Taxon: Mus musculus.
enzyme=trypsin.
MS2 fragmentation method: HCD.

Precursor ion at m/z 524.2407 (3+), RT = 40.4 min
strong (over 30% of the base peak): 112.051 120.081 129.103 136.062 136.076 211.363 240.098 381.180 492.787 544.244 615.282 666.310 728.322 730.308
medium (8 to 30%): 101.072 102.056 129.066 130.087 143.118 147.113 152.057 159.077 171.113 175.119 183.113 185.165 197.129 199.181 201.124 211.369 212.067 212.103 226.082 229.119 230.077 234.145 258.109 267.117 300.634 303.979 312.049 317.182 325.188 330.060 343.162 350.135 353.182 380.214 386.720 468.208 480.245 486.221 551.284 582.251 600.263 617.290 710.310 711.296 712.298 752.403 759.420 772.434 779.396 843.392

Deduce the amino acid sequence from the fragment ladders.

Precursor at m/z 524.2407 and 3+, hence neutral mass 1569.700 Da.

From a start of water plus a proton (19.018), the y ions read from the C-terminal end:
y1 147.113: +128.095 = K
y2 234.145: +87.032 = S
y3 381.180: +147.035 = M(+15.99)
y4 544.244: +163.064 = Y
y5 615.282: +71.038 = A
y6 730.308: +115.026 = D
y7 843.392: +113.084 = L/I
What is left from the last y ion to MH+: 727.32 = a stretch that the mass alone does not identify

b ladder, read from the N-terminal end, beginning with a proton (1.007):
b2 258.109: +257.102 = possibly A + W, or C(+57.02) + P, or E + Q (order not shown)
b4 486.221: +228.112 = possibly D + L/I, or E + V, or M + P (order not shown)
b5 600.263: +114.042 = N
b6 728.322: +128.059 = Q

Sequence with mass gaps: [gap 257.102][gap 228.112]NQLDAYM[+15.9949]SK. Any L could be I.

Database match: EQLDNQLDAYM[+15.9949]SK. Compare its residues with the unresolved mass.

- EQ: calculated 257.101, observed 257.102
- LD: calculated 228.111, observed 228.112
Total: 1569.698 Da calculated, 1569.700 Da from the precursor.

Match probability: 0.99
Fragment assignments: 147.113 y(1); 234.145 y(2); 381.180 y(3); 544.244 y(4); 615.282 y(5); 730.308 y(6); 843.392 y(7); 258.109 b(2); 486.221 b(4); 600.263 b(5); 728.322 b(6); 129.103 y(1)-H2O; 130.087 y(1)-NH3; 317.182 y(3)-CH4SO; 480.245 y(4)-CH4SO; 551.284 y(5)-CH4SO; 666.310 y(6)-CH4SO; 712.298 y(6)-H2O; 779.396 y(7)-CH4SO; 240.098 b(2)-H2O; 353.182 b(3)-H2O; 468.208 b(4)-H2O; 582.251 b(5)-H2O; 710.310 b(6)-H2O; 711.296 b(6)-NH3; 102.056 a(1); 343.162 internal LDN; 350.135 internal DAY; 101.072 imm. Q; 136.076 imm. Y